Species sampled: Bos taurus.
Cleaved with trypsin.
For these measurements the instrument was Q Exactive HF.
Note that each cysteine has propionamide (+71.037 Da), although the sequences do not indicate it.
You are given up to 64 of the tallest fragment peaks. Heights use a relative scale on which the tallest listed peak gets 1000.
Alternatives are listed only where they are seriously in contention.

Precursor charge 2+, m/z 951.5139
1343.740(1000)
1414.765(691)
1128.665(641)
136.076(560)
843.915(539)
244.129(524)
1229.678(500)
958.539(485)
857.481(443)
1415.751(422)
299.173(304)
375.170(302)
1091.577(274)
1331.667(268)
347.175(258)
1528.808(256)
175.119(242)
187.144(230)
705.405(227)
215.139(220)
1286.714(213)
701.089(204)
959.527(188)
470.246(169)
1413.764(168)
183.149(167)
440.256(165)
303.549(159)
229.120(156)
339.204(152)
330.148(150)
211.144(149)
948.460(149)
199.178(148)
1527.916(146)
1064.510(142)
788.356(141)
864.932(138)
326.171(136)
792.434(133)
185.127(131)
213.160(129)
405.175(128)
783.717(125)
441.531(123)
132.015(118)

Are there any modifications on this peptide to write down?
Reportable modification: yes; deamidation on Q16.

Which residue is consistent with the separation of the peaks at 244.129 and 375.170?
gap=131.041; residue=methionine (M); residue mass=131.040

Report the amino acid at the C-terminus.
R = arginine.

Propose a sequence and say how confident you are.
SVGMIAGGTGITPMLQ(deam)VIR
Est. probability: 90%
Lower-ranked matches: none close

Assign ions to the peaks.
1343.740: y13; 1414.765: y14; 244.129: b3; 1229.678: y11; 958.539: y8; 857.481: y7; 299.173: internal IAGG; 375.170: b4; 347.175: a4; 175.119: y1; 187.144: internal IT-CO; 215.139: internal IT; 1286.714: y12; 470.246: b5-H2O; 229.120: internal Q(deam)V; 330.148: internal TPM; 185.127: internal IA; 213.160: internal VI

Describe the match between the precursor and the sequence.
Computed m/z 951.5130, giving +0.9 ppm error.

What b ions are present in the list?
b3 and b4.

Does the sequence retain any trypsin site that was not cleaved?
Missed sites: 0.